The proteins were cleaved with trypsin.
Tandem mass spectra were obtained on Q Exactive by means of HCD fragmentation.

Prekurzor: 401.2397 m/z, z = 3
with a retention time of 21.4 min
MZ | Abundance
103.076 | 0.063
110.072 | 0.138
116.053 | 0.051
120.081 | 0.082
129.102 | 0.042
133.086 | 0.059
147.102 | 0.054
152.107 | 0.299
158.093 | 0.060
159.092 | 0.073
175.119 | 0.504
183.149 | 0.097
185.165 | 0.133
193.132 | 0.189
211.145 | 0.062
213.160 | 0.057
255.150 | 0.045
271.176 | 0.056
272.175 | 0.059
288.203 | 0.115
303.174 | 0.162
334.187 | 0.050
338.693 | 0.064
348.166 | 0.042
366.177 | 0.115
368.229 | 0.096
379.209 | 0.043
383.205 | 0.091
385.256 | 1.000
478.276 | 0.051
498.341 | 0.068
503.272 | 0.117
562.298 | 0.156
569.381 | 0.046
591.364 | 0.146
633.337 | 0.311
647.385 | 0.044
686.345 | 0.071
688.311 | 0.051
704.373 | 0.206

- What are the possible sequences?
    DLHK(+68.03)AAIPLR (99%)

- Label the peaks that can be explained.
  175.119 y1; 288.203 y2; 385.256 y3; 193.132 y3^2; 498.341 y4; 569.381 y5; 366.177 b3; 562.298 b4; 633.337 b5; 704.373 b6; 158.093 y1-NH3; 271.176 y2-NH3; 368.229 y3-NH3; 348.166 b3-H2O; 183.149 int IP-CO; 211.145 int IP; 334.187 int HK(+68.03); 110.072 imm. H

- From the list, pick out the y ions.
  y1, y2, y3, y4 and y5.

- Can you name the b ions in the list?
  b3, b4, b5 and b6.